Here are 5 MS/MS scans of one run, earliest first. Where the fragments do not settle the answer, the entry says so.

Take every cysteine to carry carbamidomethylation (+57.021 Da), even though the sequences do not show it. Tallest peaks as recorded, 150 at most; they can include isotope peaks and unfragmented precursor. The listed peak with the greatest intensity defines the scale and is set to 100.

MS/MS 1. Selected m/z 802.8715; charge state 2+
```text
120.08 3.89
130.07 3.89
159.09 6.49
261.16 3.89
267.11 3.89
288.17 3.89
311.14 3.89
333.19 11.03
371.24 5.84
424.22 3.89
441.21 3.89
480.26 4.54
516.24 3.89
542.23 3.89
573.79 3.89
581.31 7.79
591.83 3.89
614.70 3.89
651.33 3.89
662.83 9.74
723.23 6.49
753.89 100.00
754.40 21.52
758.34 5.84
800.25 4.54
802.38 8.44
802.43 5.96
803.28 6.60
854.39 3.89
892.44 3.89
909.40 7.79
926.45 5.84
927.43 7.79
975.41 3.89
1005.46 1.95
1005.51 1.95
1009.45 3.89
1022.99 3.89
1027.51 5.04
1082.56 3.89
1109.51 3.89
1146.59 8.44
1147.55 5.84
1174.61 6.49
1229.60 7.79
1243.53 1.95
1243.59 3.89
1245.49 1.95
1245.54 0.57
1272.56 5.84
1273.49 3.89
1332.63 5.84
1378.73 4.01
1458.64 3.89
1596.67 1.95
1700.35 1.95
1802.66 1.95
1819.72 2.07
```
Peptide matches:
- S[+79.9663]LTREEIDTFWK (fairly confident)
Peak identities:
- 159.09: imm W
- 333.19: y2
- 371.24: LTR internal
- 480.26: y3
- 516.24: TREE internal
- 581.31: y4
- 662.83: y10 2+
- 753.89: precursor-H3PO4 2+
- 909.40: b7
- 926.45: b8-H3PO4
- 1027.51: b9-H3PO4
- 1272.56: b10
- 1458.64: b11

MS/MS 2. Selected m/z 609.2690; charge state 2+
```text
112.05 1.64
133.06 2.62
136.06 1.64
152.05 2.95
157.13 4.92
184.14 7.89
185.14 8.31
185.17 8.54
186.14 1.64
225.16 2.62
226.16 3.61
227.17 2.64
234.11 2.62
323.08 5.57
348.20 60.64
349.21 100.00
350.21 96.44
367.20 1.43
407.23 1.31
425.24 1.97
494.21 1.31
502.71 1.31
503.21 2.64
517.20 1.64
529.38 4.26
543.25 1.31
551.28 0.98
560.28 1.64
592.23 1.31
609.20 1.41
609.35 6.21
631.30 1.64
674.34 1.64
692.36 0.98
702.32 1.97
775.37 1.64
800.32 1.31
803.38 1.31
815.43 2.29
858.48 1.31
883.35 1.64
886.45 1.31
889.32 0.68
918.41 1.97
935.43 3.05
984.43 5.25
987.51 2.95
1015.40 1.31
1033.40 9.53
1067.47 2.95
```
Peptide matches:
- ALGSFRS[+79.9663]NATN (leaning)
- ALGS[+79.9663]FRSNATN (doubtful)
Peak identities for the first candidate:
- 133.06: y1
- 157.13: a2
- 234.11: y2
- 517.20: y9 2+
- 543.25: b10 2+
- 560.28: precursor-H3PO4 2+
- 886.45: b9-H3PO4
- 935.43: y9-H3PO4
- 984.43: b9
- 987.51: b10-H3PO4
- 1015.40: y9-H2O
- 1033.40: y9
- 1067.47: b10-H2O

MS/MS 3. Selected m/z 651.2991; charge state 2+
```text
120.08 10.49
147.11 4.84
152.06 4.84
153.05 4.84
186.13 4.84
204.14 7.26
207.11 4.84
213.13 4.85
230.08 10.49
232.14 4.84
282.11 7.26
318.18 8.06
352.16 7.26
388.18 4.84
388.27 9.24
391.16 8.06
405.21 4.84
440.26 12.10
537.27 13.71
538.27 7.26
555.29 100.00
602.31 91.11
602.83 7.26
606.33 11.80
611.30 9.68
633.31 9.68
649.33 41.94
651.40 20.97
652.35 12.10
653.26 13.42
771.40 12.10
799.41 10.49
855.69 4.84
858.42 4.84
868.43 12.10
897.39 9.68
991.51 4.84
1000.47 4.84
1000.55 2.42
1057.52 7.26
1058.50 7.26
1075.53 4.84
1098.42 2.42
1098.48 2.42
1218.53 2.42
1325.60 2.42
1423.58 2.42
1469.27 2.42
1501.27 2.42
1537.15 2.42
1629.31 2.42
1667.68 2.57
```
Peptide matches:
- RTLS[+79.9663]DPFSNGK (tentative)
- RT[+79.9663]LSDPFSNGK (tentative)
Peak identities for the first candidate:
- 120.08: imm F
- 147.11: y1
- 204.14: y2
- 318.18: y3
- 388.18: y4-NH3
- 405.21: y4
- 440.26: b4-H3PO4
- 555.29: b5-H3PO4
- 602.31: precursor-H3PO4 2+
- 649.33: y6
- 653.26: b5
- 799.41: b7-H3PO4
- 897.39: b7
- 1000.47: b9-H3PO4
- 1057.52: b10-H3PO4
- 1098.48: b9

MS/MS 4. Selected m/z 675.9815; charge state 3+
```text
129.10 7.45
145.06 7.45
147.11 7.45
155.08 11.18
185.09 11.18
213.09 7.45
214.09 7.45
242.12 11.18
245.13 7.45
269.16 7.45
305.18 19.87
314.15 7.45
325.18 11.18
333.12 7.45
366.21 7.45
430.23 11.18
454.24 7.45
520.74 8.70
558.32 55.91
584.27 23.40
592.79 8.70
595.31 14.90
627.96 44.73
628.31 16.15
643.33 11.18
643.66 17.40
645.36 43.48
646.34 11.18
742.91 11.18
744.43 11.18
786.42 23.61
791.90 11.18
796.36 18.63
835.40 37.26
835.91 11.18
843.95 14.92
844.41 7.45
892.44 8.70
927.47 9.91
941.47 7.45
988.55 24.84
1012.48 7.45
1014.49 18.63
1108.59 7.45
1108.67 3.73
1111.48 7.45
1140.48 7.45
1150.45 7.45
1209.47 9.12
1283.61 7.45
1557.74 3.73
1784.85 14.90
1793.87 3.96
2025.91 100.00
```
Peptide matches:
- SGPDSDGRVS[+79.9663]PFVSPGVASK (fairly confident)
Peak identities:
- 129.10: y1-H2O
- 145.06: b2
- 147.11: y1
- 242.12: b3
- 305.18: y3
- 558.32: y6
- 627.96: y18 3+
- 643.33: precursor-H3PO4 3+
- 645.36: y7
- 742.91: y15-H3PO4 2+
- 744.43: y8
- 786.42: y16-H3PO4 2+
- 835.40: y16 2+
- 835.91: y16 2+ 13C
- 892.44: y18-H3PO4 2+
- 988.55: y10
- 1283.61: b13-H3PO4
- 1784.85: y17

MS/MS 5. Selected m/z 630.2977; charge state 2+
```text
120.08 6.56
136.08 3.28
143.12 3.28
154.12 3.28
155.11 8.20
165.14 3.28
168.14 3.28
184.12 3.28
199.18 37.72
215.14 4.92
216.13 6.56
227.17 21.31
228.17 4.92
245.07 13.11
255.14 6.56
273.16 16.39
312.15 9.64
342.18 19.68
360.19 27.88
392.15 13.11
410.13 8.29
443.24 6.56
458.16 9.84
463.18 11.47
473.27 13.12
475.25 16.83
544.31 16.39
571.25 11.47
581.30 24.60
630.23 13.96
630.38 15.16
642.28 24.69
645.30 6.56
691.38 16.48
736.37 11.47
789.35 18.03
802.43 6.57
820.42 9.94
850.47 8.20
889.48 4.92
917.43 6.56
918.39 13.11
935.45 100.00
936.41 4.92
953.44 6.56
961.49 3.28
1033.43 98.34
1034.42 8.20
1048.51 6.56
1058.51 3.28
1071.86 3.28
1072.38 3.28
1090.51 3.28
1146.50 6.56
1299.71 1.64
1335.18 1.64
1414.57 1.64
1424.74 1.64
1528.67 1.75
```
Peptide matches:
- LIDEFALSGS[+79.9663]K (confident)
Peak identities:
- 199.18: a2
- 216.13: y2-H3PO4
- 227.17: b2
- 245.07: DE internal
- 273.16: y3-H3PO4
- 360.19: y4-H3PO4
- 392.15: DEF internal
- 458.16: y4
- 463.18: DEFA internal
- 473.27: y5-H3PO4
- 544.31: y6-H3PO4
- 571.25: y5
- 581.30: precursor-H3PO4 2+
- 642.28: y6
- 691.38: y7-H3PO4
- 789.35: y7
- 802.43: b7
- 820.42: y8-H3PO4
- 889.48: b8
- 918.39: y8
- 935.45: y9-H3PO4
- 1033.43: y9
- 1048.51: y10-H3PO4
- 1146.50: y10

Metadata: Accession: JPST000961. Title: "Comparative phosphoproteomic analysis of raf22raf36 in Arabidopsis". This sample is of Arabidopsis thaliana origin. The study examines how the Raf-like kinases Raf36 and Raf22, which act downstream of SnRK2 kinases, shape abscisic acid (ABA) signalling in Arabidopsis. Phosphoproteomes of wild-type and raf22raf36-1 double mutant plants were compared to find proteins phosphorylated downstream of these kinases. Proteolytic enzyme: trypsin. Instrument of acquisition: TripleTOF 5600.